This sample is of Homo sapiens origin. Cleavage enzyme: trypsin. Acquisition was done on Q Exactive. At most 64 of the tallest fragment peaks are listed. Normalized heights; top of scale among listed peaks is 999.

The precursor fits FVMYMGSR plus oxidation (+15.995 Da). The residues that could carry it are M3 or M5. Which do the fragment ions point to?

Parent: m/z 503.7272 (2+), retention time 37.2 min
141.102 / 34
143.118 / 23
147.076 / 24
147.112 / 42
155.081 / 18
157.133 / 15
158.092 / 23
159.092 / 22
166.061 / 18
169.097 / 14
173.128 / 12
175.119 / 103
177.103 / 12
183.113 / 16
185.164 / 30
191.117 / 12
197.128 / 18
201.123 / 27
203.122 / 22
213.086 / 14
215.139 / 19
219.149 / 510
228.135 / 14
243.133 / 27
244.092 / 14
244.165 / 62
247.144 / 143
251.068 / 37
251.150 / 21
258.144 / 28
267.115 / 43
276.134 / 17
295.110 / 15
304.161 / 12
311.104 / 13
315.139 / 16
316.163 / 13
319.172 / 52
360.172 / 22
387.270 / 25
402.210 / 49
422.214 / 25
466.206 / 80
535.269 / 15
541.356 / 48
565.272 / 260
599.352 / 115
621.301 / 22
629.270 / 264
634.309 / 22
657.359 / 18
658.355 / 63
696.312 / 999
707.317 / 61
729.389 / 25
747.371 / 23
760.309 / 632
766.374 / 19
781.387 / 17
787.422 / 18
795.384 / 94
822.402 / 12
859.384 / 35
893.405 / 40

The ions y5^2 at 315.139, y4 at 466.206 and y5 at 629.270 fit M5 and not M3. The position is M5, as in FVMYM(+15.99)GSR.

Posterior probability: 99%
Ion assignments:
175.119: y1
319.172: y3
466.206: y4
629.270: y5
315.139: y5^2
760.309: y6
859.384: y7
247.144: b2
158.092: y1-NH3
402.210: y4-CH4SO
565.272: y5-CH4SO
696.312: y6-CH4SO
795.384: y7-CH4SO
360.172: b3-H2O
219.149: a2
267.115: int. MY-CO
295.110: int. MY
311.104: int. YM(+15.99)